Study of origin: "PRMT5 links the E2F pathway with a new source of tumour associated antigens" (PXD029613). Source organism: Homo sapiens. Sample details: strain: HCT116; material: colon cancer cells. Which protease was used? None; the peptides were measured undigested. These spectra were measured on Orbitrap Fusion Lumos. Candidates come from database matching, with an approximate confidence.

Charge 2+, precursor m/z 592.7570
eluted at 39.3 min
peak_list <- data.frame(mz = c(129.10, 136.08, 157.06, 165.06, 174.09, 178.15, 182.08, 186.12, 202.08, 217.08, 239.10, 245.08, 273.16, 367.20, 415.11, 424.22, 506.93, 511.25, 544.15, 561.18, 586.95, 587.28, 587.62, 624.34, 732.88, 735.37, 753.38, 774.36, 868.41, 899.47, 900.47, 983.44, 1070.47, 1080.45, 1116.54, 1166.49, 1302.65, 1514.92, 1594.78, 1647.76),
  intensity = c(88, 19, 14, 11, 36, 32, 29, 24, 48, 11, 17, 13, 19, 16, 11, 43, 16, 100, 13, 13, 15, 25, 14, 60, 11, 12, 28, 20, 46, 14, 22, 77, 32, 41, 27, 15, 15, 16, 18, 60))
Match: NSDDELSGKGY
Confidence in the match: secure, 99%
Modifications: none
Precursor error: +0.1 ppm
Explained intensity: 58%
Bond coverage: 10 of 10
Protein's organism: Homo sapiens
Measured neutral mass: 1183.499 Da
Fragment matches:
136.08	Imm-Y
174.09	a2
182.08	y1
186.12	GK internal
202.08	b2
217.08	DE-28 internal
239.10	y2
245.08	DE internal
273.16	SGK internal
367.20	y3
415.11	b4-17
424.22	y4
511.25	y5
544.15	b5-17
561.18	b5
624.34	y6
735.37	y7-18
753.38	y7
868.41	y8
983.44	y9
1070.47	y10